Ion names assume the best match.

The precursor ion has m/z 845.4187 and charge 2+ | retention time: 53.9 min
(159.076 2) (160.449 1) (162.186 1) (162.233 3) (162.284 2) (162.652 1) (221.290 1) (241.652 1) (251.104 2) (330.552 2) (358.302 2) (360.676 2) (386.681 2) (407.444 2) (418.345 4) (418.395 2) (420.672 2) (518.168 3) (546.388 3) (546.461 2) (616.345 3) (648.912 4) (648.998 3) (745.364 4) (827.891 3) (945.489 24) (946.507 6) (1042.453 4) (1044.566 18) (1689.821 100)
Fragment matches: {"159.076": "a2", "518.168": "b5", "616.345": "y6", "945.489": "y9", "1044.566": "y10", "1689.821": "p"}
Suggested sequence: DATDDKVTVEAAEAVR [highly likely]
Formula: C69H116N20O29
Theoretical neutral mass: 1688.8217 Da
Precursor mass error: +0.7 ppm
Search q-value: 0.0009
Residues the ladder does not order: D1-D5, T8-E10, A11-R16

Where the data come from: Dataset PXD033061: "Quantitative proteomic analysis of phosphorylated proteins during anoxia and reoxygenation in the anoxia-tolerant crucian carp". Taxonomy: Carassius carassius. Protease for the digest: trypsin. Analysis was carried out on Q Exactive.